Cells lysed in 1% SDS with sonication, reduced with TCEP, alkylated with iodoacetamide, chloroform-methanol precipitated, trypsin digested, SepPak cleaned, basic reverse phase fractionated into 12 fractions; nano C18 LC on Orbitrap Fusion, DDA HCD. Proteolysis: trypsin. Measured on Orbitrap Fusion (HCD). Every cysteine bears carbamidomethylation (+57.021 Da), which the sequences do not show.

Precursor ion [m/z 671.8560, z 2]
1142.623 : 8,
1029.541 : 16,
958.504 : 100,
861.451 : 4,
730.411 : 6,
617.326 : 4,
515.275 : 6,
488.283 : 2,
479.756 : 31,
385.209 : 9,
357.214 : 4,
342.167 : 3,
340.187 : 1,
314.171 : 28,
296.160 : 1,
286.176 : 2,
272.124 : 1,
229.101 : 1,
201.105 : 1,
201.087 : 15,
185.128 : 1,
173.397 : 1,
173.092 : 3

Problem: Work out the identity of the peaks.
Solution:
- 173.092: a2
- 185.128: int. LA
- 201.087: b2
- 201.105: int. PM-CO
- 229.101: int. PM
- 286.176: a3
- 296.160: b3-H2O
- 314.171: b3
- 357.214: a4
- 385.209: b4
- 479.756: y8 2+
- 488.283: y4
- 515.275: y9 2+
- 617.326: y5
- 730.411: y6
- 861.451: y7
- 958.504: y8
- 1029.541: y9
- 1142.623: y10

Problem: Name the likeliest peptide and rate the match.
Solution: AELAPMIEEIAR
Reliability: 0.99

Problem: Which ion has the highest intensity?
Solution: m/z 958.504 is due to y8, that is, the last 8 residues (PMIEEIAR), charge 1+.

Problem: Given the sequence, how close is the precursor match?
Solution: The error is +0.9 ppm, given a calculated m/z of 671.8554.

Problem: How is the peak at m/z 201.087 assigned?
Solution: m/z 201.087 corresponds to b2, i.e. the first 2 residues (AE), charge 1+.